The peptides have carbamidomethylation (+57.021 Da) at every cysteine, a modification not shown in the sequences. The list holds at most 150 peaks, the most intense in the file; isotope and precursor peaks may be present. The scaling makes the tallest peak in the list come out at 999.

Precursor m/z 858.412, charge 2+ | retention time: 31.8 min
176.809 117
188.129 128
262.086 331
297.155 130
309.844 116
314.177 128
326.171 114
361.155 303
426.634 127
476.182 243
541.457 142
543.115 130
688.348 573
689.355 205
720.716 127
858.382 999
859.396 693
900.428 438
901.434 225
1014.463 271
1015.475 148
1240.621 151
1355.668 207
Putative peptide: M(ox)NVDLLNPDPVEESK, 90%
Formula: C72H118N18O28S; Share of listed intensity explained: 55%; Cleavages seen: 6 of 14; Neutral mass: 1714.809 Da
Explained peaks:
- b2, 262.086
- b3-CH4SO, 297.155
- internal-PVE, 326.171
- b3, 361.155
- b4, 476.182
- y6, 688.348
- y6 iso1, 689.355
- y8, 900.428
- y8 iso1, 901.434
- y9, 1014.463
- y9 iso1, 1015.475
- y11, 1240.621
- y12, 1355.668

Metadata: Sample conditions: organism: Plasmodium falciparum. Proteins were cut into peptides with trypsin. The spectra were recorded with HCD fragmentation.